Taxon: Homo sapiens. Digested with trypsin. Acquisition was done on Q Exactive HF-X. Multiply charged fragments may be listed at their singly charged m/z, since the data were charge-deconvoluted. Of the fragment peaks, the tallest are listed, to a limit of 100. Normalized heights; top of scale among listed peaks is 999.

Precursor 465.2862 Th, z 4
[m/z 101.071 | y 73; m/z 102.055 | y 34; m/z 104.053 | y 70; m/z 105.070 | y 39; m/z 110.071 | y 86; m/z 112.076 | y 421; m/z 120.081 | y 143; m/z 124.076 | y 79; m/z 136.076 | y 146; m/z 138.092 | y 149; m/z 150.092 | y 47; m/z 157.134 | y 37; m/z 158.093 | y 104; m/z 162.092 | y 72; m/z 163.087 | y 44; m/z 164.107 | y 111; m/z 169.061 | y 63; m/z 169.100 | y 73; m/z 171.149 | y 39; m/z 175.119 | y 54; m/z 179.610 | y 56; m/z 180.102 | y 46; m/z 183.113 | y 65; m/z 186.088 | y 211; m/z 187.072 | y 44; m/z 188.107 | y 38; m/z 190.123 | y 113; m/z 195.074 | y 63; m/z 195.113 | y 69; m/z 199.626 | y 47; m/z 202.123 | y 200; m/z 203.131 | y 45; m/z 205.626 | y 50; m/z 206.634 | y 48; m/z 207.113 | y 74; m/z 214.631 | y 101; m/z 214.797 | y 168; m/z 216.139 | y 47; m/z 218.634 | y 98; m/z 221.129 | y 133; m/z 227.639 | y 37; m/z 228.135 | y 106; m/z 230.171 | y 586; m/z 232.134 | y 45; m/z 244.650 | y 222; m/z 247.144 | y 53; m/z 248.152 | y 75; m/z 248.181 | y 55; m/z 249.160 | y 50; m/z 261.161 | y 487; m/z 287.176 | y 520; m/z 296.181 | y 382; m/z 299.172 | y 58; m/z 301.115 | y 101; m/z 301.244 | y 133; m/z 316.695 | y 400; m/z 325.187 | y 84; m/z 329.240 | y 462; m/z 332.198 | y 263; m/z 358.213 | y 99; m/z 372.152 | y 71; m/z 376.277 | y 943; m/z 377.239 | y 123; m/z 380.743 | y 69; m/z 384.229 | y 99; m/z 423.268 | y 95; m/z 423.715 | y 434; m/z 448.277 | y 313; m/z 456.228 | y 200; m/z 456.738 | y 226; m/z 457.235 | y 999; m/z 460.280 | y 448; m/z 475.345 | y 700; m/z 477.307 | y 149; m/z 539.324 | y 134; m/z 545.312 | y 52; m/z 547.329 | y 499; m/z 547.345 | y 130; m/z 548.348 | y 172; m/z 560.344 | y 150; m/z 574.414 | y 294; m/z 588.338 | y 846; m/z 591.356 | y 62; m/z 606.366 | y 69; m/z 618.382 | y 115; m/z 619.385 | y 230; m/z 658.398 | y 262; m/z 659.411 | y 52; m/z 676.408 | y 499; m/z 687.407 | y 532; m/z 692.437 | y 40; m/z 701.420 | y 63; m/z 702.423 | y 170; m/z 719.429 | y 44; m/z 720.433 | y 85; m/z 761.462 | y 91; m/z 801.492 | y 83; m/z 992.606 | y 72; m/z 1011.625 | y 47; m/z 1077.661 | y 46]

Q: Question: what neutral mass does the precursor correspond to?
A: The m/z less the proton mass (1.00728), all multiplied by 4, is 1857.116 Da.

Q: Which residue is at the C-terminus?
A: K (lysine).

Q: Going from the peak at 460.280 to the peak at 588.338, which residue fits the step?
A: The gap equals 128.058 and corresponds to glutamine (Q), which has a residue mass of 128.059.

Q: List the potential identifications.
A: [TMT6plex]-VMQVLNADAIVVK[TMT6plex] (confidence 0.99)

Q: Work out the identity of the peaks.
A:
376.277  y_1+
588.338  b_3+
475.345  y_2+
230.171  tag ion
687.407  b_4+
329.240  b_1+
460.280  b_2+
574.414  y_3+
560.344  a_3+
301.244  a_1+
301.115  int. NAD
101.071  imm Q
372.152  int. NADA
104.053  imm M
299.172  int. LNA
659.411  a_4+